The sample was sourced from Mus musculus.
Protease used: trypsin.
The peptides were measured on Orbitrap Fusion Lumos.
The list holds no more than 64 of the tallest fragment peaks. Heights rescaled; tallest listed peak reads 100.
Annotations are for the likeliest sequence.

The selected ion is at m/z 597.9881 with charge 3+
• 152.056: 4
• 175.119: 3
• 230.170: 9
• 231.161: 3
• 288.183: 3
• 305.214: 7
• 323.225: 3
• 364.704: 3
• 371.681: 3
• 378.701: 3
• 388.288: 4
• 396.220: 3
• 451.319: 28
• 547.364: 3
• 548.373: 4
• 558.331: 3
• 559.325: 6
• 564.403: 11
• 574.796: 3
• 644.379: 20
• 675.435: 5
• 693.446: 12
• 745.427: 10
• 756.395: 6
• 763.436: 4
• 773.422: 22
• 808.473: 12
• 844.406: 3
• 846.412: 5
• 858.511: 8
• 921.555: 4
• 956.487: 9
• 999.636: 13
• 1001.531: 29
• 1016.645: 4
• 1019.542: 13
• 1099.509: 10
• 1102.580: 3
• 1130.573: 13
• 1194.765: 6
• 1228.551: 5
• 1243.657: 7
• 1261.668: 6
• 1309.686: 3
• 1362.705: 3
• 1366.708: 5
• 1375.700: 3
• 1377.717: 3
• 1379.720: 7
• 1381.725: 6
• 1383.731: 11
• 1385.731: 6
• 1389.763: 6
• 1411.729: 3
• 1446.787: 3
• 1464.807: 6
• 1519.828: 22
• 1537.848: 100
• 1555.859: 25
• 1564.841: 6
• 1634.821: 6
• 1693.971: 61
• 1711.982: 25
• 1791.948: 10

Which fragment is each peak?
451.319,y1 +K[TMTpro]
564.403,y2 +L
693.446,y3 +E
808.473,y4 +D
921.555,y5 +I
231.161,b1^2+ +[TMTpro]-R
288.183,b2^2+ +N
371.681,b3^2+ +S[Phospho]
1099.509,b6 +EID
1228.551,b7 +E
675.435,y3-H2O
558.331,b2-NH3
644.379,b3-H3PO4
773.422,b4-H3PO4
1001.531,b6-H3PO4
1130.573,b7-H3PO4
1243.657,b8-H3PO4
547.364,a2
1791.948,precursor
305.214,cleaved tag

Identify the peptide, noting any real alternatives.
[TMTpro]-RNS[Phospho]EIDELK[TMTpro]
Reliability: confident, 99%

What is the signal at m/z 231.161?
m/z 231.161 = b1^2+; the first residue (R), charge 2+.

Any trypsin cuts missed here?
Number missed: 1, directly after R1.

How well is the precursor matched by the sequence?
Theory gives m/z 597.9881; the error is then 0.0 ppm.